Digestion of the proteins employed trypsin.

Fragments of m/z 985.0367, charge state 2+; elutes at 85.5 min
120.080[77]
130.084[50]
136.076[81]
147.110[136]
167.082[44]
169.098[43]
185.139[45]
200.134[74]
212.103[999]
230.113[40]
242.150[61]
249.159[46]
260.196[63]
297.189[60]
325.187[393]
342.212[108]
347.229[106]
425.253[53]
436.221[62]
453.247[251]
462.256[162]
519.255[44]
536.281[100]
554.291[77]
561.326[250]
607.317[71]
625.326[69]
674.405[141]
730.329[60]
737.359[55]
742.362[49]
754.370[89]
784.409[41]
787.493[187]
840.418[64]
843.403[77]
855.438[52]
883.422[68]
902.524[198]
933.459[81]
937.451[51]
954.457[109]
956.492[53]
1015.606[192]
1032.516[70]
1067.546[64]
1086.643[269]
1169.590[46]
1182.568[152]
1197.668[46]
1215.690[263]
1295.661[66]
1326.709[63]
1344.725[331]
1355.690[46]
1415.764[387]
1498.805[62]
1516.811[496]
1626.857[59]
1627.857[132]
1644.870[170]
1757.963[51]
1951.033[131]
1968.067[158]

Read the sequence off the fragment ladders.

Precursor m/z 985.0367, charge 2+, neutral mass 1968.059 Da.

y-ion series, C-terminus onward, starting at 19.018 (water plus a proton):
y1 147.110: +128.092 = K
y2 260.196: +113.086 = L/I
y3 347.229: +87.033 = S
y4 462.256: +115.027 = D
y5 561.326: +99.070 = V
y6 674.405: +113.079 = L/I
y7 787.493: +113.088 = L/I
y8 902.524: +115.031 = D
y9 1015.606: +113.082 = L/I
y10 1086.643: +71.037 = A
y11 1215.690: +129.047 = E
y12 1344.725: +129.035 = E
y13 1415.764: +71.039 = A
y14 1516.811: +101.047 = T
y15 1644.870: +128.059 = Q
y16 1757.963: +113.093 = L/I
Taking the last y ion from MH+ leaves 211.10 = a gap, perhaps N + P

b series, N-terminal end first, starting from the mass of a proton (1.007):
b2 212.103: +211.096 = a gap, perhaps N + P
b3 325.187: +113.084 = L/I
b4 453.247: +128.060 = Q
b5 554.291: +101.044 = T
b6 625.326: +71.035 = A
b7 754.370: +129.044 = E
b8 883.422: +129.052 = E
b9 954.457: +71.035 = A
b10 1067.546: +113.089 = L/I
b11 1182.568: +115.022 = D
b12 1295.661: +113.093 = L/I

Together the steps give <gap 211.096>LQTAEEALDLLVDSLK, with each open stretch written as its mass. Mass does not tell L from I, so L stands for either.

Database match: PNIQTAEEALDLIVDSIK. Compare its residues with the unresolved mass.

PN weighs 211.096, for the gap of 211.096.
The peptide's calculated mass is 1968.042 Da.

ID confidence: 90%
Peak identities:
147.110: y1
260.196: y2
347.229: y3
462.256: y4
561.326: y5
674.405: y6
787.493: y7
902.524: y8
1015.606: y9
1086.643: y10
1215.690: y11
1344.725: y12
1415.764: y13
1516.811: y14
1644.870: y15
1757.963: y16
212.103: b2
325.187: b3
453.247: b4
554.291: b5
625.326: b6
754.370: b7
883.422: b8
954.457: b9
1067.546: b10
1182.568: b11
1295.661: b12
130.084: y1-NH3
1197.668: y11-H2O
1326.709: y12-H2O
1498.805: y14-H2O
1626.857: y15-H2O
1627.857: y15-NH3
436.221: b4-NH3
536.281: b5-H2O
607.317: b6-H2O
737.359: b7-NH3
297.189: a3
425.253: a4
230.113: QT internal
242.150: IQ internal